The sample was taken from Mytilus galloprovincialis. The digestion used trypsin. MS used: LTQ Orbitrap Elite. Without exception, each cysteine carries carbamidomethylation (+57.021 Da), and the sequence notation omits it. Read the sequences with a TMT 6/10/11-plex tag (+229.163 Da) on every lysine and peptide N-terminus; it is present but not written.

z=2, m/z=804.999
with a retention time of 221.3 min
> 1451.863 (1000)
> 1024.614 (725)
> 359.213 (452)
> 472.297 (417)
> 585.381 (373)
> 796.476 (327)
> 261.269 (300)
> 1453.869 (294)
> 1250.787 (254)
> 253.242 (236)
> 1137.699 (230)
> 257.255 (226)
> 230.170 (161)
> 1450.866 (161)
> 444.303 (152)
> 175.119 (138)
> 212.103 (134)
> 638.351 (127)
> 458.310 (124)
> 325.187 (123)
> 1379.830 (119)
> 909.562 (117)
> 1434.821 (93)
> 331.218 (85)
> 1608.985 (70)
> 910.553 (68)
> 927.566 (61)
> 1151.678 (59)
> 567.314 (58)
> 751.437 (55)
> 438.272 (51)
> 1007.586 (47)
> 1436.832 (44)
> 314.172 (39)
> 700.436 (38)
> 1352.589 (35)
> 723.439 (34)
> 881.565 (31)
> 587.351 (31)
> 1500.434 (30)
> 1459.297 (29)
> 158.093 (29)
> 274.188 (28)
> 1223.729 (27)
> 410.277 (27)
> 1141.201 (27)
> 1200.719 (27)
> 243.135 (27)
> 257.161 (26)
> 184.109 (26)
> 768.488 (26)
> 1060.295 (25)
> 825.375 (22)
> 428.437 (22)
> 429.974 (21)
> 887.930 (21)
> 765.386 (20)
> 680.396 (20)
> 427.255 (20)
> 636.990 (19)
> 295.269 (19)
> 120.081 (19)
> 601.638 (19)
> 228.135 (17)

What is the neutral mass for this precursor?
The value is 1607.983 Da, the product of (m/z − 1.00728) and 2.

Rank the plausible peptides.
1. EIIPNILEAIVR: 0.99

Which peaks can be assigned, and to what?
y1 175.119; y2 274.188; y4 458.310; y5 587.351; y6 700.436; y8 927.566; y9 1024.614; y10 1137.699; y11 1250.787; b1 359.213; b2 472.297; b3 585.381; b5 796.476; b6 909.562; b8 1151.678; y1-NH3 158.093; y2-NH3 257.161; y9-NH3 1007.586; a1 331.218; a2 444.303; a6 881.565; parent 1608.985; internal-PN-CO 184.109; internal-PN 212.103; internal-NI 228.135; internal-LE 243.135; internal-LEA 314.172; internal-IPN 325.187; internal-ILEA 427.255; internal-IIPN 438.272; internal-PNILE 567.314; internal-PNILEA 638.351; cleaved tag 230.170

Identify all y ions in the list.
y1, y2, y4, y5, y6, y8, y9, y10 and y11.

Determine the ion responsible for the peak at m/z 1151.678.
The signal at m/z 1151.678 is annotated b8: the first 8 residues (EIIPNILE), charge 1+.

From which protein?
Mitochondrial import inner membrane translocase subunit TIM44 (MGAL_10B046985, A0A8B6H3K7), residues 156 to 167.